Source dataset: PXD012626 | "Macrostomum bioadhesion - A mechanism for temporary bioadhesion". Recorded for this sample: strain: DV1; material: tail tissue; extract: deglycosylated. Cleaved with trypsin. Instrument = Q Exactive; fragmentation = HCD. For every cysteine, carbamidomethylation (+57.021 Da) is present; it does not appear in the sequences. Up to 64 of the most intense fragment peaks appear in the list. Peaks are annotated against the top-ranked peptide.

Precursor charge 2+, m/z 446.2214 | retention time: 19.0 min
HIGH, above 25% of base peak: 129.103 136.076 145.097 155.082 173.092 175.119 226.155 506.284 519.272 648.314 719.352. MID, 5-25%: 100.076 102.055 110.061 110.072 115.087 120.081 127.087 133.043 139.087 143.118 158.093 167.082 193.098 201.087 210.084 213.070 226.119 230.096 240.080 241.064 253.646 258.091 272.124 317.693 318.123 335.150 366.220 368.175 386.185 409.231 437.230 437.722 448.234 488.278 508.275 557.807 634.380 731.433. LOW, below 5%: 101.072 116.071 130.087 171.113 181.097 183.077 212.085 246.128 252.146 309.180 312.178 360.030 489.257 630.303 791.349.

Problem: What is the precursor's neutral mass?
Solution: Subtract 1.00728 from the m/z and multiply the result by 2: 890.428 Da.

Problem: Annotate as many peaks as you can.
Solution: 175.119 y1 +R, 335.150 y2 +C, 448.234 y3 +I, 519.272 y4 +A, 648.314 y5 +E, 719.352 y6 +A, 173.092 b2 +AT, 158.093 y1-17, 318.123 y2-17, 630.303 y5-18, 155.082 b2-18, 226.119 b3-18, 145.097 a2, 272.124 int AEA, 102.055 Imm-E, 133.043 Imm-C(cam)

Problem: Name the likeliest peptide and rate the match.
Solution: ATAEAICR
Chance of being right: 99%